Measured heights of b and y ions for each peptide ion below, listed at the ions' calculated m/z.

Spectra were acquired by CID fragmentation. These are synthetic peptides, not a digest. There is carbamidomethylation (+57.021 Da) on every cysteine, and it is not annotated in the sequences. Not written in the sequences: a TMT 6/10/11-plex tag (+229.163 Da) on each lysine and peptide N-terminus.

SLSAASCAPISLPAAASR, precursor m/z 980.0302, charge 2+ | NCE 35
317.202;160 (b1)
333.188;70 (y3)
404.225;50 (y4)
430.286;310 (b2)
443.261;30 (y9++)
475.262;70 (y5)
491.788;10 (y10++)
517.318;470 (b3)
572.315;999 (y6)
588.355;629 (b4)
607.322;40 (y12++)
659.393;829 (b5)
685.399;270 (y7)
686.356;60 (y14++)
746.425;599 (b6)
765.391;50 (y16++)
772.431;509 (y8)
821.933;60 (y17++)
885.515;100 (y9)
906.455;889 (b7)
982.568;40 (y10)
1053.605;659 (y11)
1074.545;60 (b9)
1187.629;390 (b10)
1213.636;490 (y12)
1274.661;450 (b11)
1300.668;939 (y13)
1371.705;539 (y14)
1387.745;480 (b12)
1442.742;300 (y15)
1484.798;20 (b13)
1529.774;529 (y16)
1555.835;50 (b14)
1626.872;40 (b15)
1642.858;150 (y17)
1697.909;20 (b16)
1784.941;60 (b17)

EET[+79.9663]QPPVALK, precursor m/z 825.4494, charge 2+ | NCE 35
359.213;70 (b1)
376.276;230 (y1)
427.289;20 (y6++)
488.255;150 (b2)
489.360;130 (y2)
560.397;170 (y3)
646.347;20 (y9++)
659.465;50 (y4)
669.269;40 (b3)
756.518;150 (y5)
797.328;250 (b4)
853.571;999 (y6)
981.629;270 (y7)
1090.502;70 (b7)
1161.539;60 (b8)
1162.643;50 (y8)
1274.623;110 (b9)
1291.686;10 (y9)

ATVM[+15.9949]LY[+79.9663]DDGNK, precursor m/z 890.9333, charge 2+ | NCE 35
301.207;70 (b1)
376.276;100 (y1)
402.255;120 (b2)
490.319;40 (y2)
501.323;330 (b3)
547.340;999 (y3)
648.359;80 (b4)
662.367;430 (y4)
761.443;60 (b5)
777.394;90 (y5)
1004.473;40 (b6)
1020.424;100 (y6)
1119.500;240 (b7)
1133.508;120 (y7)
1234.526;529 (b8)
1280.543;160 (y8)
1291.548;10 (b9)
1379.612;50 (y9)
1405.591;60 (b10)
1480.659;60 (y10)

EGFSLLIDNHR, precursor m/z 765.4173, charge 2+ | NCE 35
312.178;40 (y2)
359.213;110 (b1)
416.234;50 (b2)
426.221;719 (y3)
541.248;100 (y4)
563.303;120 (b3)
650.335;190 (b4)
654.332;100 (y5)
678.361;90 (b10++)
876.503;290 (b6)
880.500;80 (y7)
967.532;160 (y8)
989.587;170 (b7)
1104.614;999 (b8)
1114.600;40 (y9)
1171.622;200 (y10)
1218.657;110 (b9)
1355.716;170 (b10)

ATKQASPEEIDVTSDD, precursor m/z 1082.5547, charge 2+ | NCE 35
636.372;120 (b8++)
700.893;350 (b9++)
757.435;200 (b10++)
759.513;50 (b3)
764.331;30 (y7)
814.948;999 (b11++)
864.483;440 (b12++)
887.571;100 (b4)
893.373;80 (y8)
915.006;270 (b13++)
958.609;210 (b5)
1016.036;260 (b15++)
1045.641;200 (b6)
1119.469;50 (y10)
1206.501;10 (y11)
1271.736;40 (b8)
1400.779;60 (b9)
1513.863;30 (b10)
1628.890;30 (b11)
1863.902;10 (y15)

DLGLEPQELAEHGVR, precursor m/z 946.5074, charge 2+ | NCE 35
331.209;20 (y3)
345.197;180 (b1)
458.281;100 (b2)
468.268;220 (y4)
515.303;230 (b3)
597.310;40 (y5)
628.387;280 (b4)
668.347;70 (y6)
757.429;709 (b5)
774.412;30 (y14++)
781.432;180 (y7)
809.917;90 (b13++)
854.482;20 (b6)
859.452;70 (b14++)
910.474;60 (y8)
982.541;40 (b7)
1038.533;20 (y9)
1111.583;110 (b8)
1135.585;999 (y10)
1224.667;60 (b9)
1264.628;180 (y11)
1295.704;60 (b10)
1377.712;60 (y12)
1424.747;160 (b11)
1434.734;150 (y13)
1547.818;140 (y14)
1561.806;20 (b12)
1618.827;10 (b13)
1717.896;30 (b14)

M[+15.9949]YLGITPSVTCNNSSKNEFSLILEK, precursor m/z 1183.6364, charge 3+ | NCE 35
376.276;214 (y1)
505.318;71 (y2)
540.269;143 (b2)
618.402;214 (y3)
653.353;143 (b3)
710.374;143 (b4)
731.486;214 (y4)
823.459;214 (b5)
840.011;71 (y10++)
844.570;143 (y5)
883.527;143 (y11++)
924.506;214 (b6)
931.603;71 (y6)
984.064;71 (y13++)
1078.671;214 (y7)
1108.591;143 (b8)
1114.576;71 (b16++)
1121.101;71 (y15++)
1171.625;214 (y16++)
1207.659;71 (b9)
1236.119;71 (b18++)
1264.675;71 (y18++)
1309.653;71 (b19++)
1313.202;999 (y19++)
1321.756;214 (y9)
1353.169;71 (b20++)
1363.725;642 (y20++)
1409.711;143 (b21++)
1420.267;143 (y21++)
1448.778;428 (y22++)
1466.253;143 (b22++)
1505.320;357 (y23++)
1522.796;143 (b23++)
1587.317;500 (b24++)
1679.014;71 (y10)
1696.824;357 (b13)

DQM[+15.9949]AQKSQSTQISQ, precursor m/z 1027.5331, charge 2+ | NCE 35
345.197;110 (b1)
473.256;50 (b2)
475.251;20 (y4)
620.291;20 (b3)
632.342;20 (b7++)
663.331;30 (y6)
682.373;10 (y10++)
691.328;30 (b4)
696.371;100 (b8++)
717.891;10 (y11++)
739.887;70 (b9++)
790.411;70 (b10++)
791.389;70 (y7)
819.387;60 (b5)
854.440;859 (b11++)
855.438;20 (y13++)
878.421;60 (y8)
910.982;999 (b12++)
954.498;430 (b13++)
1176.645;90 (b6)
1235.679;80 (y9)
1263.677;40 (b7)
1363.738;40 (y10)
1391.735;40 (b8)
1434.775;50 (y11)
1478.767;30 (b9)
1579.815;20 (b10)
1581.810;10 (y12)
1709.869;70 (y13)

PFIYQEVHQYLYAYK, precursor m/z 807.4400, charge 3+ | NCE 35
327.223;10 (b1)
376.276;500 (y1)
387.223;40 (y4++)
443.765;30 (y5++)
474.291;40 (b2)
525.297;10 (y6++)
539.339;400 (y2)
587.375;100 (b3)
589.326;30 (y7++)
610.376;380 (y3)
622.337;310 (b8++)
657.856;150 (y8++)
686.367;999 (b9++)
707.390;140 (y9++)
750.439;140 (b4)
767.898;539 (b10++)
771.911;140 (y10++)
773.440;719 (y4)
824.440;609 (b11++)
835.941;70 (y11++)
878.497;120 (b5)
886.524;290 (y5)
905.972;260 (b12++)
917.472;90 (y12++)
941.490;330 (b13++)
974.014;50 (y13++)
1007.540;250 (b6)
1023.022;210 (b14++)
1047.549;40 (y14++)
1049.587;340 (y6)
1106.608;370 (b7)
1177.646;150 (y7)
1243.667;60 (b8)
1314.704;40 (y8)
1371.726;10 (b9)

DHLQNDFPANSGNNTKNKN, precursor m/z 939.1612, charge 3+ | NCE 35
345.197;281 (b1)
362.203;14 (b4++)
476.738;98 (b6++)
481.313;28 (y4++)
482.256;169 (b2)
490.319;28 (y2)
531.837;56 (y5++)
550.272;42 (b7++)
588.859;84 (y6++)
595.340;155 (b3)
598.799;28 (b8++)
604.362;113 (y3)
645.880;28 (y7++)
674.391;84 (y8++)
691.339;113 (b10++)
717.907;113 (y9++)
723.399;253 (b4)
734.855;70 (b11++)
774.928;127 (y10++)
810.447;84 (y11++)
820.387;70 (b13++)
837.442;197 (b5)
858.973;676 (y12++)
877.408;42 (b14++)
927.932;999 (b15++)
952.469;943 (b6)
961.620;56 (y4)
990.021;84 (y14++)
1047.042;113 (y15++)
1062.667;267 (y5)
1099.537;380 (b7)
1106.561;197 (b16++)
1111.072;98 (y16++)
1163.583;127 (b17++)
1167.614;127 (y17++)
1176.710;42 (y6)
1196.590;14 (b8)
1236.143;492 (y18++)
1267.627;56 (b9)
1290.753;28 (y7)
1347.775;56 (y8)
1381.670;56 (b10)
1434.807;56 (y9)
1619.887;28 (y11)
1716.939;56 (y12)
1864.008;28 (y13)

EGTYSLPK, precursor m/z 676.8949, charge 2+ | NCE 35
359.213;120 (b1)
376.276;90 (y1)
416.234;60 (b2)
473.328;999 (y2)
517.282;140 (b3)
586.413;80 (y3)
680.345;40 (b4)
767.377;290 (b5)
836.508;150 (y5)
880.461;420 (b6)
937.556;50 (y6)
977.514;20 (b7)
994.577;200 (y7)